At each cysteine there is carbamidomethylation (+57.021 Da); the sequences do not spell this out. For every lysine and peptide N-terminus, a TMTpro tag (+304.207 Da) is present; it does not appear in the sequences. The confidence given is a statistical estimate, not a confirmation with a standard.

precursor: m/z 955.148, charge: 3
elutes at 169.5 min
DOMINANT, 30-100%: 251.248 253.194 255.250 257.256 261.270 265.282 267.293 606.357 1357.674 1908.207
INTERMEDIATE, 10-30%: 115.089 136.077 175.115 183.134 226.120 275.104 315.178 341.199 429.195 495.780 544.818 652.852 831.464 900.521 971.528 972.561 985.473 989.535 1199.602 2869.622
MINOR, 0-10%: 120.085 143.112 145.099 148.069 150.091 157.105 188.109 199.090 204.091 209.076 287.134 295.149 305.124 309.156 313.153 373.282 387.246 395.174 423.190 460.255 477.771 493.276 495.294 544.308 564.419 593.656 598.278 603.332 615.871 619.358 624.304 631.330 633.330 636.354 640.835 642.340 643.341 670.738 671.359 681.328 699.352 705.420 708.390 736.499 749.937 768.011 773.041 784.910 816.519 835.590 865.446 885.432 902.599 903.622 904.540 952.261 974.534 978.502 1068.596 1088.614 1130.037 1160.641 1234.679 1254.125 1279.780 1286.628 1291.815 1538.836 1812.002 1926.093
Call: GMIPQSAVDTAMASTLTNFYGDLR
Confidence: highly likely, 90%
Modified residues: only the fixed ones; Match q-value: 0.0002
Assigned peaks: {"y4": 460.26, "y8": 985.47, "y10": 1199.60, "y11": 1286.63, "y12": 1357.67, "b2": 493.28, "b3": 606.36, "b5": 831.46, "b7": 989.54, "b8": 1088.61, "b7-H2O": 971.53, "int QSA": 287.13, "int PQSAVD": 598.28, "imm. Y": 136.08}

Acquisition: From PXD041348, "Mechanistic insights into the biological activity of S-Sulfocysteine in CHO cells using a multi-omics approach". Derived from Cricetulus griseus. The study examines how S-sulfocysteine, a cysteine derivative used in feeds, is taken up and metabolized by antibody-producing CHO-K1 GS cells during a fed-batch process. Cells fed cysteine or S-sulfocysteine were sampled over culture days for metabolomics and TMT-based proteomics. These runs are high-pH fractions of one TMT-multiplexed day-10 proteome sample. Sample conditions: run type: fraction series; strain: CHO-K1 GS; material: cells; extract: tryptic peptides, high pH reversed-phase fraction; fraction: fraction 4. The proteins underwent trypsin digestion. The spectra were recorded on timsTOF Pro.